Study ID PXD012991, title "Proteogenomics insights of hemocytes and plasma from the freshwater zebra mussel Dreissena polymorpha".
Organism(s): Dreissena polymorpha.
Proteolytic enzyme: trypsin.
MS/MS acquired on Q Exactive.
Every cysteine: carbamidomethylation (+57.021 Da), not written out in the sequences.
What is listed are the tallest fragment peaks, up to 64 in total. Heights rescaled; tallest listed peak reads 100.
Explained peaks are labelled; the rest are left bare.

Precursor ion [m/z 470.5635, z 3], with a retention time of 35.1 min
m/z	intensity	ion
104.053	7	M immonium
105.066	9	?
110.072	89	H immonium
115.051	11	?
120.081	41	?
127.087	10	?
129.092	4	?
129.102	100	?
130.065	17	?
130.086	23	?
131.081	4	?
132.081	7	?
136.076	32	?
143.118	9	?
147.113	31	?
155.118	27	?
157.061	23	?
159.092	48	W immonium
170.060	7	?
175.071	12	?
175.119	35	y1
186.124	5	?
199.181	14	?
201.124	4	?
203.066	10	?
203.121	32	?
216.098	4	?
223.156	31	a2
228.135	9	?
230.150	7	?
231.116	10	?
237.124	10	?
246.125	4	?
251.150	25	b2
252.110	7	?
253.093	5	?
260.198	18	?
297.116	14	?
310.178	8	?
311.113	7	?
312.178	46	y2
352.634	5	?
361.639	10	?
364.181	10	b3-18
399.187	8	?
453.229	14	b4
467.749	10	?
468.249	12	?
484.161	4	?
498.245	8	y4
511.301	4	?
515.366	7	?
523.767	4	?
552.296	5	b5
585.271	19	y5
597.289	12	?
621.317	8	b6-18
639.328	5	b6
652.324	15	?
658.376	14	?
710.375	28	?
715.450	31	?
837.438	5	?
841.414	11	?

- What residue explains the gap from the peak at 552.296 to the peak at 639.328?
  That is a gap of 87.032, so it matches serine (S) (residue mass 87.032).

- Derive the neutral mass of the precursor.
  Take the m/z, subtract 1.00728, multiply what remains by 3, and you get 1408.669 Da.

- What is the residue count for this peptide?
  It contains 12 residues.

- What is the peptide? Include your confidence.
  1) HIMAVSWSADHR (99%)